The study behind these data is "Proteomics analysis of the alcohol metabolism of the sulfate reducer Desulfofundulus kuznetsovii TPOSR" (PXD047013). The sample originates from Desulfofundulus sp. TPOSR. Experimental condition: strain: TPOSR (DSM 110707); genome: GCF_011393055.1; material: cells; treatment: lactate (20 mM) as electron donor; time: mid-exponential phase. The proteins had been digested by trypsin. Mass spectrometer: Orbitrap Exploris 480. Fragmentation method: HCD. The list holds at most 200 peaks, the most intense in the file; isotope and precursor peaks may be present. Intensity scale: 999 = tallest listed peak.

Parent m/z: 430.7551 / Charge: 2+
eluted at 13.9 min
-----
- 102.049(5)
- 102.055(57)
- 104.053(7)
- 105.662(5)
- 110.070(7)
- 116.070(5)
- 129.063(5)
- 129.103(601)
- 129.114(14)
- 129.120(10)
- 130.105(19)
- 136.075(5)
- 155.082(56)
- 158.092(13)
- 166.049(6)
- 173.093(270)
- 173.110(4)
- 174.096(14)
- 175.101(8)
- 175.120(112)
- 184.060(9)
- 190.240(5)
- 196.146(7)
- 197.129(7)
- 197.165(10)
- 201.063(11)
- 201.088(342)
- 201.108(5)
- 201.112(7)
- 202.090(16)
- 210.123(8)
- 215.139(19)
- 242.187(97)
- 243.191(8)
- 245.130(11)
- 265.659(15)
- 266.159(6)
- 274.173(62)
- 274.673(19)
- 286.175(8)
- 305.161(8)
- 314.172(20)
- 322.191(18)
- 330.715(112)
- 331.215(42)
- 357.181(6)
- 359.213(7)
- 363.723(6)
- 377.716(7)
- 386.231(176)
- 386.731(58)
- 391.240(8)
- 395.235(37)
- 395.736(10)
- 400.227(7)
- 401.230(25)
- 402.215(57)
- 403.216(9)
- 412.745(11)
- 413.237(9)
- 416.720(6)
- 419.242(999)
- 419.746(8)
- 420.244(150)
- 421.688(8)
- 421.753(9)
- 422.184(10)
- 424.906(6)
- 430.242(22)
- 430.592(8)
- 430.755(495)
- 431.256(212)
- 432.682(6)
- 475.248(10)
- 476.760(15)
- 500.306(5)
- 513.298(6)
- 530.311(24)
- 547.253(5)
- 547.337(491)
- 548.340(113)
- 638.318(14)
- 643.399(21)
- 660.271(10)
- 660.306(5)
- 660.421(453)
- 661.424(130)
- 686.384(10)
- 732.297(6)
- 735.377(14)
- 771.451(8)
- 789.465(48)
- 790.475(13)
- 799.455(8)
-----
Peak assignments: y3 419.242, precursor^2 430.755, y4 547.337, y5 660.421, b2 201.088, a2 173.093, precursor^2 isotope 431.256, y6-H2O^2 386.231, y3 isotope 420.244, y5 isotope 661.424, y4 isotope 548.340, y5^2 330.715, y1 175.120, IK internal 242.187, y4^2 274.173, y6-H2O^2 isotope 386.731, imm E 102.055, y3-NH3 402.215, y6 789.465, y5^2 isotope 331.215, y6^2 395.235, y3-H2O 401.230, y4-NH3 530.311, y5-NH3 643.399, b3 314.172, y4^2 isotope 274.673, y2 322.191, b2 isotope 202.090, y4-NH3^2 265.659, imm R 129.114, a2 isotope 174.096, y6 isotope 790.475, y1-NH3 158.092, PF internal 245.130, b6 686.384, y6^2 isotope 395.736, precursor-H2O^2 421.753, y3-NH3 isotope 403.216, y6-H2O 771.451, y2-NH3 305.161, a3 286.175, IK internal isotope 243.191, y4-NH3^2 isotope 266.159
Peptide: AEIKPFR 0.99
Modifications: none
Formula: C40H65N11O10
Monoisotopic mass: 859.4916 Da
Error: +4.7 ppm
Matched intensity: 82%
Bonds covered: 6 of 6
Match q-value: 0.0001